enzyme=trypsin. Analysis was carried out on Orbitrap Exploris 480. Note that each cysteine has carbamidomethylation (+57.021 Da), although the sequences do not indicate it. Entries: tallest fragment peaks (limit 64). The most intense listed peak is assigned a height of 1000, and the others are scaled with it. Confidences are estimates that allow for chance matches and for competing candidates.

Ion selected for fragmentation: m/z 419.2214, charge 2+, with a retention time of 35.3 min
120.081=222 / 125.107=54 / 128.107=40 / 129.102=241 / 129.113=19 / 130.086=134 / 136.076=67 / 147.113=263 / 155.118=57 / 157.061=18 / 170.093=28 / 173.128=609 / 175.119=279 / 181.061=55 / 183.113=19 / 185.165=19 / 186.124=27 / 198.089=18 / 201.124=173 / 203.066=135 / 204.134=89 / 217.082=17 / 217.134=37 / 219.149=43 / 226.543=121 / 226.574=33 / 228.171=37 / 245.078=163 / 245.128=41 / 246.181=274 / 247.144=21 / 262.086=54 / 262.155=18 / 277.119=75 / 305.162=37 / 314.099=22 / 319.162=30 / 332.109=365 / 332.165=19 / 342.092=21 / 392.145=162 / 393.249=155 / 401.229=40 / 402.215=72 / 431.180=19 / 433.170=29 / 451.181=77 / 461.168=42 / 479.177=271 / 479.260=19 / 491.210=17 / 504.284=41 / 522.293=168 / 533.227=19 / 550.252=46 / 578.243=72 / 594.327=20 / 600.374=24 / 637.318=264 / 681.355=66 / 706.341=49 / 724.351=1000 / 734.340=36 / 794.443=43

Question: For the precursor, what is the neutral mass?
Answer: The m/z less the proton mass (1.00728), all multiplied by 2, is 836.428 Da.

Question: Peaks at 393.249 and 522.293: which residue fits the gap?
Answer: The match is glutamate (E): gap 129.044, residue mass 129.043.

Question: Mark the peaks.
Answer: 724.351 y6, 173.128 a2, 332.109 int(SDE), 246.181 y2, 479.177 int(SDEF), 637.318 y5, 147.113 y1, 129.102 y1-H2O, 120.081 Imm-F, 201.124 b2, 522.293 y4, 245.078 int(DE), 392.145 int(DEF), 393.249 y3, 203.066 int(SD), 130.086 y1-NH3, 277.119 int(EF), 706.341 y6-H2O, 219.149 int(FV-CO), 504.284 y4-H2O, 228.171 y2-H2O, 319.162 y5++, 314.099 int(SDE-H2O), 247.144 int(FV), 183.113 b2-H2O, 491.210 int(DEFV), 217.082 int(DE-CO)

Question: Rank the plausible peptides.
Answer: LSDEFVK - confident